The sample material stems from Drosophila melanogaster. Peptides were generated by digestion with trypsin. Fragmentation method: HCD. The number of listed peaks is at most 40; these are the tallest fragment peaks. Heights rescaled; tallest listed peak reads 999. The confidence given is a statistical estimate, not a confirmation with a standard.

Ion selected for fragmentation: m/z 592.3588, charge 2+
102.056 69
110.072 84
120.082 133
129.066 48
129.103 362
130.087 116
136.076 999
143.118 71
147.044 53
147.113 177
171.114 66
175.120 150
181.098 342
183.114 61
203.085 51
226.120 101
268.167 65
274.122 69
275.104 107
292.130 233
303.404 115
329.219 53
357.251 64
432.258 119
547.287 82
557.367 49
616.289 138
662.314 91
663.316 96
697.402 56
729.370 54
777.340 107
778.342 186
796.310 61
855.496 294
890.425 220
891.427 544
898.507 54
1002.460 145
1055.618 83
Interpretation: KSLPNSPSLLK
Conf.: fair
Precursor neutral mass: 1182.703 Da
Assigned peaks: y1-H2O at 129.103, y8 at 855.496, y1 at 147.113, y1-NH3 at 130.087, y10 at 1055.618, b3 at 329.219, y5 at 557.367